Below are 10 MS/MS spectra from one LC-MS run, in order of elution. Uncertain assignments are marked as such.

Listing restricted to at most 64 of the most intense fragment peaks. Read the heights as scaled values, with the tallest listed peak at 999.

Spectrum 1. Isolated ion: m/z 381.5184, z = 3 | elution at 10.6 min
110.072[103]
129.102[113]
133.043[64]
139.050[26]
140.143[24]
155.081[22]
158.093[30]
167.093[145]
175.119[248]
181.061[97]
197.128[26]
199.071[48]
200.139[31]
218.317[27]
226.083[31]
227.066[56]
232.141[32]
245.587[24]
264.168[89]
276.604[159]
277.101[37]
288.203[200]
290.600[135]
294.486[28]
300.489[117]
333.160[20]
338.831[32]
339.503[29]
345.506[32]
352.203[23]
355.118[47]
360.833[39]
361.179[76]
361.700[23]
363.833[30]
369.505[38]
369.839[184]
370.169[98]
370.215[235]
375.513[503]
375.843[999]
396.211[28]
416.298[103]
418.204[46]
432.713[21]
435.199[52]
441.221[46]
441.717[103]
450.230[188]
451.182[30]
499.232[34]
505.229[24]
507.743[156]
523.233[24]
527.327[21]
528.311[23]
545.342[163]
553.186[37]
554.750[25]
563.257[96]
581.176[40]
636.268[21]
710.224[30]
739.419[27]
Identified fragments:
175.119,y1 +R
288.203,y2 +I
416.298,y3 +K
545.342,y4 +E
739.419,y5 +H[+57.0215]
370.215,y5 2+
450.230,y6 2+ +C[+57.0215]
300.489,y6 3+
507.743,y7 2+ +D
338.831,y7 3+
158.093,y1-NH3
200.139,y3-NH3 2+
527.327,y4-H2O
528.311,y4-NH3
264.168,y4-H2O 2+
361.700,y5-NH3 2+
441.221,y6-H2O 2+
441.717,y6-NH3 2+
499.232,y7-NH3 2+
226.083,b2-H2O
227.066,b2-NH3
581.176,b4-NH3
290.600,b4-H2O 2+
710.224,b5-NH3
355.118,b5-H2O 2+
375.513,precursor-H2O 3+
375.843,precursor-NH3 3+
110.072,H immonium
133.043,C(cam) immonium
Matches:
- QDC[+57.0215]H[+57.0215]EKIR (medium, 75%)

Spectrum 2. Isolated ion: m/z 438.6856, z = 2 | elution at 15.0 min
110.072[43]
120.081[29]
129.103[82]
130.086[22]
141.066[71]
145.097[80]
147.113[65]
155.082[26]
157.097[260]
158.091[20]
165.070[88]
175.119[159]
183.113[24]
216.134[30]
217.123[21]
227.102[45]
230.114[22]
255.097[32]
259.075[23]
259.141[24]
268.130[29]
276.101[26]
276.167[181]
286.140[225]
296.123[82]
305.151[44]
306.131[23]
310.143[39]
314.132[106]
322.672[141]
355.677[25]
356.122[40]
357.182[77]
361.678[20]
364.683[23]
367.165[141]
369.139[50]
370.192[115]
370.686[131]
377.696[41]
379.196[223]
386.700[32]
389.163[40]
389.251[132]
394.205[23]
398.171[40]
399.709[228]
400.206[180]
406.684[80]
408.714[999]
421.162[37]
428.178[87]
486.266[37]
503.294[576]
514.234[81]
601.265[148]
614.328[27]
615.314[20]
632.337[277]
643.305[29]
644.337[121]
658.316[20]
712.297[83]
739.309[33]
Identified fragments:
147.113,y1 +K
310.143,y2 +M[+31.9898]
367.165,y3 +G
514.234,y4 +F
601.265,y5 +S
276.101,b2 +M[+15.9949]Q
129.103,y1-H2O
130.086,y1-NH3
712.297,y6-NH3
259.075,b2-NH3
406.684,precursor-CH4SO 2+
120.081,F immonium
Matches:
- M[+15.9949]QSFGM[+31.9898]K (low, 40%)

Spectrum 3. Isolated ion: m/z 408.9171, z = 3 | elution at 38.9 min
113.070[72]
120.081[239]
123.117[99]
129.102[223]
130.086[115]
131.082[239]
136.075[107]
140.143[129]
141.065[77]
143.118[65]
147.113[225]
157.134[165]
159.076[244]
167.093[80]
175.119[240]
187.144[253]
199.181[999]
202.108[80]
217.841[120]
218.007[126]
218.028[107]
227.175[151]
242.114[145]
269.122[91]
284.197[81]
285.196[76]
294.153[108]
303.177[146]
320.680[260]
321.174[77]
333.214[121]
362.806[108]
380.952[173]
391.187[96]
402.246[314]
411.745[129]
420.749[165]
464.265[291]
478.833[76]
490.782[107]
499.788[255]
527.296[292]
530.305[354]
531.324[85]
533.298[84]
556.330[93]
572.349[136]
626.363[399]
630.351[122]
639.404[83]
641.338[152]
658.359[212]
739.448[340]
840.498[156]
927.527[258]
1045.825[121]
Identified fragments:
147.113,y1 +K
333.214,y3 +SV
527.296,y4 +H[+57.0215]
626.363,y5 +V
739.448,y6 +L
840.498,y7 +T
420.749,y7 2+
927.527,y8 +S
464.265,y8 2+
499.788,y9 2+ +A
556.330,y10 2+ +L
227.175,b2 +LL
129.102,y1-H2O
130.086,y1-NH3
411.745,y7-H2O 2+
490.782,y9-H2O 2+
199.181,a2
131.082,AS-CO internal
141.065,AS-H2O internal
159.076,AS internal
Matches:
- LLASTLVH[+57.0215]SVK (fairly high, 90%)

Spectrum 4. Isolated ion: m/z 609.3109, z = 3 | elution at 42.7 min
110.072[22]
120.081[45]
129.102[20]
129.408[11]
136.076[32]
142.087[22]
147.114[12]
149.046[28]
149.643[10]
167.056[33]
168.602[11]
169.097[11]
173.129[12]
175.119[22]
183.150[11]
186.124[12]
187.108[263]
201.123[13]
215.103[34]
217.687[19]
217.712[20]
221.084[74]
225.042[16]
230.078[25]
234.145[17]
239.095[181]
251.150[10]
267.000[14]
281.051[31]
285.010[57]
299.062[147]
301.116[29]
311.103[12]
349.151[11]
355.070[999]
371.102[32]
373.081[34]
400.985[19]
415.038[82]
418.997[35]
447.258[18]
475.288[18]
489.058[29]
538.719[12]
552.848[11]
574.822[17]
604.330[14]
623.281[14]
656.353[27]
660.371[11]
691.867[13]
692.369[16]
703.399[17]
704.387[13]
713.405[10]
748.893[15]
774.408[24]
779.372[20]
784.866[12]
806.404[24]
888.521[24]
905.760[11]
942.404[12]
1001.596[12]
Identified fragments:
147.114,y1 +K
234.145,y2 +S
475.288,y4 +LQ
604.330,y5 +E
703.399,y6 +V
888.521,y7 +K[+57.0215]
1001.596,y8 +I
574.822,y9 2+ +M[+15.9949]
656.353,y10 2+ +Y
691.867,y11 2+ +A
748.893,y12 2+ +N
806.404,y13 2+ +D
215.103,b2 +DV
129.102,y1-H2O
774.408,y13-CH4SO 2+
187.108,a2
136.076,Y immonium
692.369,y11 2+ isotope
Matches:
- DVDNAYM[+15.9949]IK[+57.0215]VELQSK (medium, 75%)

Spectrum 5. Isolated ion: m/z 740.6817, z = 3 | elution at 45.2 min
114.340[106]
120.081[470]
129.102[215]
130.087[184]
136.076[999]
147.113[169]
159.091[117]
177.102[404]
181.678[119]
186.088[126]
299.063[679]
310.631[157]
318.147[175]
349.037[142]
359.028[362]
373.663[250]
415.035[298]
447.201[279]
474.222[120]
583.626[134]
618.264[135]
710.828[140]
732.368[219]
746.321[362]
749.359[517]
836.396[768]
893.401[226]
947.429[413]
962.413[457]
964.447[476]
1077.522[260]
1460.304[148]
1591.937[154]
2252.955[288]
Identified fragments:
147.113,y1 +K
749.359,y7
836.396,y8 +S
964.447,y9 +Q
1077.522,y10 +I
447.201,b4
618.264,b6 +GN
746.321,b7 +Q
893.401,b8 +F
129.102,y1-H2O
130.087,y1-NH3
947.429,y9-NH3
474.222,y9-NH3 2+
962.413,b9-H2O
177.102,a1
186.088,GQ internal
120.081,F immonium
136.076,Y immonium
Matches:
- [+57.0215]-FGGQGNQFSYIQSGC[+57.0215]QSGIK (very low, 35%)

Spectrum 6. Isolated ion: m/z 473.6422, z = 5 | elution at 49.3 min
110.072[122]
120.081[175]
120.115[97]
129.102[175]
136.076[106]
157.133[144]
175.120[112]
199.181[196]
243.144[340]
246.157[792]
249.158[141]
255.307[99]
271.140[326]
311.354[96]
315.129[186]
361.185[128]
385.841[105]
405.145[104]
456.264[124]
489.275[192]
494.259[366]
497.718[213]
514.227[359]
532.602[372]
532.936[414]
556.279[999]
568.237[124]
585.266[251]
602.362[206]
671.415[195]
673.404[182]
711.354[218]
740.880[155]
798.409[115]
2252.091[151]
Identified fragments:
175.120,y1 +R
246.157,y2 +A
361.185,y3 +D
489.275,y4 +K
602.362,y5 +L
673.404,y6 +A
740.880,y13 2+
494.259,y13 3+
798.409,y14 2+ +D
532.602,y14 3+
556.279,y15 3+ +A
271.140,b2 +[+57.0215]-NV
514.227,b4 +QD
585.266,b5 +A
568.237,b5-NH3
243.144,a2
315.129,QDA internal
110.072,H immonium
532.936,y14 3+ isotope
Matches:
- [+57.0215]-NVQDAIADAEQRGEHALKDAR (medium, 70%)

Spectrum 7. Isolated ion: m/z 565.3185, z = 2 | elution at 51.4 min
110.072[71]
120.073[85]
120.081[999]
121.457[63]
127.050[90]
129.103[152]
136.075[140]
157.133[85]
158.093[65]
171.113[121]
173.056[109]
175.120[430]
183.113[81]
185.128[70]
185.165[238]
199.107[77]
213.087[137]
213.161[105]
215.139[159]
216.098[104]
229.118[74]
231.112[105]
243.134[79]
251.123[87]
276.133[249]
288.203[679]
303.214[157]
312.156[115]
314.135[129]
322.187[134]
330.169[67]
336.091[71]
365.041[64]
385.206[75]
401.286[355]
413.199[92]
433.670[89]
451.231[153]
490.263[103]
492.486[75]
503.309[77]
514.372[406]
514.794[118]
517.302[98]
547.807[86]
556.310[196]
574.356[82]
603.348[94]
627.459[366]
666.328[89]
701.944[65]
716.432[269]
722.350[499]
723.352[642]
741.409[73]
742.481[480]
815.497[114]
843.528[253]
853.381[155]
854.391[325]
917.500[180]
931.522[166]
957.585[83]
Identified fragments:
175.120,y1 +R
288.203,y2 +L
401.286,y3 +I
514.372,y4 +I
627.459,y5 +L
742.481,y6 +D
843.528,y7 +T
957.585,y8 +N
173.056,b2 +GD
158.093,y1-NH3
556.310,precursor-H2O 2+
312.156,TDL-H2O internal
330.169,TDL internal
Matches:
- GDNTDLIILR (high, 99%)

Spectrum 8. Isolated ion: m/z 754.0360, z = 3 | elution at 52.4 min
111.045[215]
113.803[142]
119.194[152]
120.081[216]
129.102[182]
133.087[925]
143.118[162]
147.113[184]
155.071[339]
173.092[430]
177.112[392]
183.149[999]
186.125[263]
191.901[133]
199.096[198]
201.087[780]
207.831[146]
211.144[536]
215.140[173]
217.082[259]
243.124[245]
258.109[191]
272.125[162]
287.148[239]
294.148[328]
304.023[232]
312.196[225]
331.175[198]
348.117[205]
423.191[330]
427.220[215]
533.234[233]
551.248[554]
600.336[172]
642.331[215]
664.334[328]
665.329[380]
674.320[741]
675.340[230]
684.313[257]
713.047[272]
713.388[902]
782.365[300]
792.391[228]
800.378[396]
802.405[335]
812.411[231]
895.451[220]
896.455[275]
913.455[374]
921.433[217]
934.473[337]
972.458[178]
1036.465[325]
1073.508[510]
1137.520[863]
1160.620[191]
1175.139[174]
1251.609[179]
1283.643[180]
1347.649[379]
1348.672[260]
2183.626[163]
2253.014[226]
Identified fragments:
147.113,y1 +K
294.148,y2 +M[+15.9949]
423.191,y3 +E
551.248,y4 +Q
664.334,y5 +I
792.391,y6 +Q
921.433,y7 +E
1036.465,y8 +D
1137.520,y9 +T
1347.649,y11 +PI
674.320,y11 2+
201.087,b2 +AE
272.125,b3 +A
800.378,b8
913.455,b9 +L
129.102,y1-H2O
533.234,y4-H2O
600.336,y5-CH4SO
972.458,y8-CH4SO
1073.508,y9-CH4SO
1283.643,y11-CH4SO
642.331,y11-CH4SO 2+
665.329,y11-H2O 2+
782.365,b8-H2O
895.451,b9-H2O
173.092,a2
427.220,PITD internal
Matches:
- AEAEQTLGLPITDEQIQEM[+15.9949]K (fairly high, 90%)

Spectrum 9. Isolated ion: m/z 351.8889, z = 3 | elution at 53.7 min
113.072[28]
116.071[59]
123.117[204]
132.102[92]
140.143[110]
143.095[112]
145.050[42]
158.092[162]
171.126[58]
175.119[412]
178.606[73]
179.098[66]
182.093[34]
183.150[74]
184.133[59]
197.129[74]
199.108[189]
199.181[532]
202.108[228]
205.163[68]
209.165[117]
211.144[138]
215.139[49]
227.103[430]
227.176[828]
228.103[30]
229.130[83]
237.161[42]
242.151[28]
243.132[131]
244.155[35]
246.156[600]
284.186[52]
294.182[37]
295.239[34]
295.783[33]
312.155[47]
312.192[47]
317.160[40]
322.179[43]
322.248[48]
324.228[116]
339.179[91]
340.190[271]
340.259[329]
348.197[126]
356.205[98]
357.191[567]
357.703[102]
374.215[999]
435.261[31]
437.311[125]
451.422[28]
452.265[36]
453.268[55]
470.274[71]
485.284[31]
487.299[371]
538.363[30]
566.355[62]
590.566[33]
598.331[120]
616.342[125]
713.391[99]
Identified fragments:
175.119,y1 +R
246.156,y2 +A
374.215,y3 +Q
487.299,y4 +L
244.155,y4 2+
616.342,y5 +E
713.391,y6 +P
227.176,b2 +LI
340.259,b3 +L
437.311,b4 +P
566.355,b5 +E
158.092,y1-NH3
229.130,y2-NH3
356.205,y3-H2O
357.191,y3-NH3
179.098,y3-NH3 2+
470.274,y4-NH3
598.331,y5-H2O
348.197,y6-H2O 2+
209.165,b2-H2O
322.248,b3-H2O
199.181,a2
538.363,a5
183.150,LP-CO internal
199.108,PE-CO internal
211.144,LP internal
215.139,EL-CO internal
227.103,PE internal
242.151,LQ internal
243.132,EL internal
324.228,ILP internal
340.190,LPE internal
453.268,ILPE internal
Matches:
- LILPELQAR as its M+1 isotope (high, 99%)

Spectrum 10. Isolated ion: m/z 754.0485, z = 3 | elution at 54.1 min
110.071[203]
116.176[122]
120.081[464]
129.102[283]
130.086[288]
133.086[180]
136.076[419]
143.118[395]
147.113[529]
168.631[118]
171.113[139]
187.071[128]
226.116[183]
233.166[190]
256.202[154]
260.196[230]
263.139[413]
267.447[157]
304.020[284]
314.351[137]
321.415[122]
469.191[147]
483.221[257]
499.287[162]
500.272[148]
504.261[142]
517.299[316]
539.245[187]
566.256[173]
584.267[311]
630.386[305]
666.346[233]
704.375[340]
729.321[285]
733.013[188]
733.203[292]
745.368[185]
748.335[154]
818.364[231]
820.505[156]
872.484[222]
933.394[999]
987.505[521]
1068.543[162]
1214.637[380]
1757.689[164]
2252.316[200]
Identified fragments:
147.113,y1 +K
260.196,y2 +I
517.299,y4 +QE
630.386,y5 +I
872.484,y7 +NQ
987.505,y8 +D
1214.637,y11 +GGL
226.116,b2 +[+57.0215]-AP
483.221,b4 +QE
584.267,b5 +T
818.364,b7 +YA
933.394,b8 +D
129.102,y1-H2O
130.086,y1-NH3
499.287,y4-H2O
500.272,y4-NH3
566.256,b5-H2O
729.321,b6-H2O
143.118,IG-CO internal
171.113,IG internal
187.071,AD internal
136.076,Y immonium
Matches:
- [+57.0215]-APQETYADIGGLDNQIQEIK (low, 55%)
- APQE[+57.0215]TYADIGGLDNQIQEIK (very low, 10%)
The site of the modification is ambiguous.

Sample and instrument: Sample species: Homo sapiens. The digestion used trypsin. Peptides were fragmented with HCD and the spectra were recorded on Q Exactive.